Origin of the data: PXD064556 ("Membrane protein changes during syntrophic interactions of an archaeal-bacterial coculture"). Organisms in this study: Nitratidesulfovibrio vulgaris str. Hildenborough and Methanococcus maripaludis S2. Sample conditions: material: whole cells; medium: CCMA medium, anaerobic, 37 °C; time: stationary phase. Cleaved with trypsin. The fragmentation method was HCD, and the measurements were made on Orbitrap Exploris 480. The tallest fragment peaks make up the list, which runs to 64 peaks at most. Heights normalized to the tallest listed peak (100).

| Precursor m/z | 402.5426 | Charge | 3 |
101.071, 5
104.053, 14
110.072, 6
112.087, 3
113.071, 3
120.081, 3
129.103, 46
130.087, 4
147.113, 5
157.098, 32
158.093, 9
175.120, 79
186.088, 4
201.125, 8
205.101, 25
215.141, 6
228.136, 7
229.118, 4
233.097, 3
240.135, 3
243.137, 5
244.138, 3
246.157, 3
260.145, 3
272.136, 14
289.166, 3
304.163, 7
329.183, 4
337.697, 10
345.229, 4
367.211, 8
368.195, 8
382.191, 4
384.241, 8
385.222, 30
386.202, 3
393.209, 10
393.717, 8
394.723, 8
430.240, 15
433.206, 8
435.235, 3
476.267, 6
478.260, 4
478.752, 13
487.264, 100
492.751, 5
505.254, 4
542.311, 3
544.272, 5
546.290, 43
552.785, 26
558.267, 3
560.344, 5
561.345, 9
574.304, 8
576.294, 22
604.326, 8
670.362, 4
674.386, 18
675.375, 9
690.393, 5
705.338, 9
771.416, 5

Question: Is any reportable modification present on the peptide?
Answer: No reportable modification.

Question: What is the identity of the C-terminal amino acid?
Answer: Arginine [R].

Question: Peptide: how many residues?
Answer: It contains 10 residues.

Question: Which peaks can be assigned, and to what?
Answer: 175.120 (y1), 394.723 (y6^2), 430.240 (y7^2), 487.264 (y8^2), 552.785 (y9^2), 233.097 (b2), 158.093 (y1-NH3), 542.311 (y4-NH3), 670.362 (y5-NH3), 771.416 (y6-NH3), 478.260 (y8-H2O^2), 478.752 (y8-NH3^2), 544.272 (y9-NH3^2), 205.101 (a2), 186.088 (int(NA)), 201.125 (int(EV-CO)), 229.118 (int(EV)), 367.211 (int(EVR-H2O)), 385.222 (int(EVR)), 101.071 (imm Q), 104.053 (imm M), 112.087 (imm R-NH3)

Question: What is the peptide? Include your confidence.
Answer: TMNATQEVRR
Probability correct: 99%
Runners-up: none found

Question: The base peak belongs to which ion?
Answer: m/z: 487.264 | Ion: y8^2 | Description: the last 8 residues (NATQEVRR), charge 2+

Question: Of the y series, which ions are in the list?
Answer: y1, y6, y7, y8 and y9.

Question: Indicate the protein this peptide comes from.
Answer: Methyl-accepting chemotaxis protein (DVU_0935, Q72DJ4, Nitratidesulfovibrio vulgaris), residues 716 to 725.